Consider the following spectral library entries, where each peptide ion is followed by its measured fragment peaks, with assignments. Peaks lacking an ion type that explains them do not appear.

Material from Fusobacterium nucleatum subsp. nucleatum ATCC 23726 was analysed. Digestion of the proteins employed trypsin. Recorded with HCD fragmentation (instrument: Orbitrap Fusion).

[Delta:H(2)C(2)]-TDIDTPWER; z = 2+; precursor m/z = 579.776
128.070 (3) b1;
158.092 (2) y1-NH3;
159.092 (2) imm. W;
171.113 (6) internal TP-CO;
175.119 (28) y1;
199.071 (37) internal DT-H2O;
199.108 (3) internal TP;
201.123 (26) internal DI-CO;
215.103 (53) a2;
217.082 (5) internal DT;
229.119 (11) internal DI;
243.098 (100) b2;
256.144 (4) internal PW-CO;
284.142 (8) internal PW;
287.135 (2) y2-NH3;
294.153 (3) y4++;
304.162 (5) y2;
328.185 (4) a3;
344.149 (4) internal DID;
356.184 (6) b3;
393.179 (2) y6-H2O++;
453.199 (3) b4-H2O;
471.210 (9) b4;
490.242 (6) y3;
569.280 (2) y4-H2O;
570.271 (16) y4-NH3;
587.296 (69) y4;
688.345 (81) y5;
785.363 (13) y6-H2O;
803.370 (83) y6;
898.449 (5) y7-H2O;
916.455 (36) y7;
1031.482 (9) y8
Confidence: 0.85